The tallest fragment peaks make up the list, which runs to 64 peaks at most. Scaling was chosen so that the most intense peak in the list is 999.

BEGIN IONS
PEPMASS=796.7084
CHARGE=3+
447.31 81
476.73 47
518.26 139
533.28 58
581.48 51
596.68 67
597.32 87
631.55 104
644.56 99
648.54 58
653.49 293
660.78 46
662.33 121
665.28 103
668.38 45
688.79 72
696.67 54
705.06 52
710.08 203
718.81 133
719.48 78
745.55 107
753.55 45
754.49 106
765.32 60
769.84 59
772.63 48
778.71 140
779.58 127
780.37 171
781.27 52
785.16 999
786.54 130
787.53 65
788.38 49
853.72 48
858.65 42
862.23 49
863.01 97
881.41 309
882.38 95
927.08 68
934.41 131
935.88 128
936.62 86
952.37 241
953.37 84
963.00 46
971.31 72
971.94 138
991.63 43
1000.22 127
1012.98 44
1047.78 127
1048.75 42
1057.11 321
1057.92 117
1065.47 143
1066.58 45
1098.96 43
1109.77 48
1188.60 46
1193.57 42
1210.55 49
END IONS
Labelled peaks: 447.31 y4+ | 518.26 y5+ | 665.28 y6+ | 780.37 y7+ | 881.41 y8+ | 952.37 y9+ | 476.73 y9++ | 1065.47 y10+ | 533.28 y10++ | 1210.55 b11+ | 718.81 b13++ | 754.49 b14++ | 935.88 b17++ | 1000.22 b19++ | 1057.11 b20++ | 934.41 y9-H2O+ | 653.49 b12-H2O++ | 745.55 b14-H2O++ | 662.33 b12++ or b6-NH3+ | 971.94 b18++ or y18-H2O++ | 781.27 y7+ M+1 | 882.38 y8+ M+1 | 953.37 y9+ M+1 | 1066.58 y10+ M+1
Peptide call: QDLAHNDDTVTIIATDM(+15.99)AGNTR
Posterior probability: 0.99
Other possibilities: none
Calculated monoisotopic mass: 2387.1023 Da
Explained intensity: 46%
Cleavages seen: 10 of 21
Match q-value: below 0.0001
Order taken from the database: Q1-T11, T21-R22

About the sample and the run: The study covers Bathymodiolus thermophilus and Bathymodiolus azoricus. Recorded for this sample: material: gill tissue. The peptides come from proteins digested with trypsin. Fragment m/z values are accurate only to about 0.5.